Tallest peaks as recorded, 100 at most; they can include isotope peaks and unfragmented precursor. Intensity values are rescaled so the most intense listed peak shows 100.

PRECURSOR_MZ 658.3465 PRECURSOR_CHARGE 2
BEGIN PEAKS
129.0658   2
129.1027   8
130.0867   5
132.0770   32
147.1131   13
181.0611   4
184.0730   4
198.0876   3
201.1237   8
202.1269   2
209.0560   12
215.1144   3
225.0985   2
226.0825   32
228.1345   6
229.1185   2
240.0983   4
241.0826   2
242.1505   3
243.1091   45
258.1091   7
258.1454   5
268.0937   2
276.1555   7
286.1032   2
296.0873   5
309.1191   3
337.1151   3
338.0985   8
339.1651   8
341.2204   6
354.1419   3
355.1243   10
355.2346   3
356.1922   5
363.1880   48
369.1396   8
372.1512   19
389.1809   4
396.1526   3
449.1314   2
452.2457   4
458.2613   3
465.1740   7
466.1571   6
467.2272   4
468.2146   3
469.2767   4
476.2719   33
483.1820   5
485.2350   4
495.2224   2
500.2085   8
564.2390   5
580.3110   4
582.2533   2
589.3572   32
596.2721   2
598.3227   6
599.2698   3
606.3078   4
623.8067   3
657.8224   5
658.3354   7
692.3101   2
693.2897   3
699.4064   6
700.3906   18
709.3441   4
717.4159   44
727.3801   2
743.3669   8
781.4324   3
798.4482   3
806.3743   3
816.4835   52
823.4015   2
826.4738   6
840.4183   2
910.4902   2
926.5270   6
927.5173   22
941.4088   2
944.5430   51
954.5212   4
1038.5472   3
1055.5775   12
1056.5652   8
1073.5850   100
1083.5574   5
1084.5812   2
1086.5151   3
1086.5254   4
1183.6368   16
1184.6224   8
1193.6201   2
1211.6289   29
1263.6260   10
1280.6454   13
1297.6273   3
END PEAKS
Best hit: NQEQVQLLSEK
Assignment confidence: 0.99
Elemental formula: C55H94N16O21
Calculated mass: 1314.6779 Da
Error: +0.4 ppm
Explained intensity: 70%
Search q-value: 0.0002
Precursor neutral mass: 1314.678 Da
Residues whose order the peaks leave open: N1-Q2
Peak annotations: 129.1027 [y1-H2O] | 130.0867 [y1-NH3] | 147.1131 [y1] | 201.1237 [int. LS] | 202.1269 [int. LS 13C] | 215.1144 [a2] | 225.0985 [b2-H2O] | 226.0825 [b2-NH3] | 228.1345 [int. QV] | 240.0983 [int. QE-H2O] | 242.1505 [int. QL] | 243.1091 [b2] | 258.1091 [int. QE] | 258.1454 [y2-H2O] | 276.1555 [y2] | 341.2204 [int. VQL] | 354.1419 [b3-H2O] | 355.1243 [b3-NH3] | 355.2346 [int. QLL] | 356.1922 [int. QVQ] | 363.1880 [y3] | 372.1512 [b3] | 458.2613 [y4-H2O] | 469.2767 [int. QVQL] | 476.2719 [y4] | 483.1820 [b4-NH3] | 485.2350 [int. QEQV] | 500.2085 [b4] | 582.2533 [b5-NH3] | 589.3572 [y5] | 699.4064 [y6-H2O] | 700.3906 [y6-NH3] | 717.4159 [y6] | 816.4835 [y7] | 823.4015 [b7-NH3] | 840.4183 [b7] | 926.5270 [y8-H2O] | 927.5173 [y8-NH3] | 944.5430 [y8] | 1055.5775 [y9-H2O] | 1056.5652 [y9-NH3] | 1073.5850 [y9] | 1183.6368 [y10-H2O] | 1184.6224 [y10-NH3]

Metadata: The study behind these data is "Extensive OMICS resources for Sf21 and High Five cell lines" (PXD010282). Species in the dataset: Spodoptera frugiperda and Trichoplusia ni. Sample details: strain: High Five; material: cells; extract: tryptic peptides, high pH reversed-phase prefractionated; method: MaxQuant Andromeda peak list, HCD FTMS. enzyme=trypsin. Peaks come from MaxQuant's processed lists, in which most multiply charged fragments are given as 1+.